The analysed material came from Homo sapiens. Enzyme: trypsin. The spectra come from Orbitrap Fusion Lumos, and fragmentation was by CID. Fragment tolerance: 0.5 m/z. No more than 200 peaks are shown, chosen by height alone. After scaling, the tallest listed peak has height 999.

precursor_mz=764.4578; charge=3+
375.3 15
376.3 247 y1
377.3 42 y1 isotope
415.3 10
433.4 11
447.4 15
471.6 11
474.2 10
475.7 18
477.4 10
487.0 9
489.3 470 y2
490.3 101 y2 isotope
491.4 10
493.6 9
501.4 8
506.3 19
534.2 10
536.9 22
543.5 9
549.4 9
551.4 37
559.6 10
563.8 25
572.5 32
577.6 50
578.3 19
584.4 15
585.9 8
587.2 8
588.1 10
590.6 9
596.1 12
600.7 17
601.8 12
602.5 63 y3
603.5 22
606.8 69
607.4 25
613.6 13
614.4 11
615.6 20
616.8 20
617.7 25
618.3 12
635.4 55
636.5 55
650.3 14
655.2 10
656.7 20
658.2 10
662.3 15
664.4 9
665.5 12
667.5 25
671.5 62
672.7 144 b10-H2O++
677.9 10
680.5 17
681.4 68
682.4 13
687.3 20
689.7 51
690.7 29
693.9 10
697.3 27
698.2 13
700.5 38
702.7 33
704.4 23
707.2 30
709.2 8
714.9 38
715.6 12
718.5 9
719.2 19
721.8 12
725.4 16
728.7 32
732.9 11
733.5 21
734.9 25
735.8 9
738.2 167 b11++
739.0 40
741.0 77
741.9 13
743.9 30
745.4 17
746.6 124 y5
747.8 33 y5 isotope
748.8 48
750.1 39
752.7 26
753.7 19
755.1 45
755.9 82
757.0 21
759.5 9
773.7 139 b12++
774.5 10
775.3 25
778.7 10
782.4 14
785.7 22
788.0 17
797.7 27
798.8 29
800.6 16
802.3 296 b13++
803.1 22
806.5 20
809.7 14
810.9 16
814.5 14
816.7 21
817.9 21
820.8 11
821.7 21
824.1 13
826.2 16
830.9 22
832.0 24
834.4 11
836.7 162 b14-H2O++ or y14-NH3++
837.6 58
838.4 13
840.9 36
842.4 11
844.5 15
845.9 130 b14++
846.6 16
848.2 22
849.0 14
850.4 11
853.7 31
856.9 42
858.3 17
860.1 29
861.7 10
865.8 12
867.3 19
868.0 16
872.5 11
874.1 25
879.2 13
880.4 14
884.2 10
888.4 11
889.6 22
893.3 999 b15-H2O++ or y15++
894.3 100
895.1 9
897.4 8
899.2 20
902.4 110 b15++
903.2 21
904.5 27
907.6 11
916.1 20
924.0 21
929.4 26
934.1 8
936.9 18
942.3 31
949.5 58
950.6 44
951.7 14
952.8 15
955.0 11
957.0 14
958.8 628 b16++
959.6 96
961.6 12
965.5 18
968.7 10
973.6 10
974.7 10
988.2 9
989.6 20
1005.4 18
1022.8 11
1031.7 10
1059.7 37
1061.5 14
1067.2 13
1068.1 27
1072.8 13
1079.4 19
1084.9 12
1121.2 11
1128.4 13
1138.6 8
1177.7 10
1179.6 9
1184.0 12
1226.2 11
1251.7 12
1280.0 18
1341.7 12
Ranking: {"[+229.1629]-YLPWALVASMLAGSLLK[+229.1629]": "99%"}
Molecular formula: C104[13C]8H181N21[15N]2O25S
Error: -0.6 ppm
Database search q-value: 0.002
Protein match: Acyl-coenzyme A diphosphatase FITM2 (FITM2, Q8N6M3)
Position in protein: 23-39
Species: Homo sapiens
Precursor neutral mass: 2290.352 Da
Order not shown by the fragments: Y1-L11